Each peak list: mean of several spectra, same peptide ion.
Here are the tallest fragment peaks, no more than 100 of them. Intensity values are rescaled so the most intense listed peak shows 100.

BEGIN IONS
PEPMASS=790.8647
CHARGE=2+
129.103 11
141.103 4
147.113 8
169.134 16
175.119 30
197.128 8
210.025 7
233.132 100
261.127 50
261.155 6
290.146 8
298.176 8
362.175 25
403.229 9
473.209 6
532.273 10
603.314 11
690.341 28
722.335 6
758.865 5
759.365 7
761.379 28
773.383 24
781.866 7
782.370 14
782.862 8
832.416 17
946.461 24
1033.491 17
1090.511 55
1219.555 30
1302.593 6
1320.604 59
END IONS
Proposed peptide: M(ox)ITEGSNAASAEIDR (confidence 0.99)
PTMs: oxidation on M1 | Bond coverage: 13 of 14
Fragment annotation: 175.119 y1; 290.146 y2; 403.229 y3; 532.273 y4; 603.314 y5; 690.341 y6; 761.379 y7; 832.416 y8; 946.461 y9; 1033.491 y10; 1090.511 y11; 1219.555 y12; 1320.604 y13; 261.127 b2; 362.175 b3; 1302.593 y13-H2O; 197.128 b2-CH4SO; 298.176 b3-CH4SO; 473.209 b4-H2O; 233.132 a2; 758.865 parent-CH4SO 2+; 781.866 parent-H2O 2+; 759.365 parent-CH4SO 2+ M+1; 782.370 parent-H2O 2+ M+1; 782.862 parent-H2O 2+ M+2

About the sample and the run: The sample is from Escherichia coli. Fragmentation technique: HCD.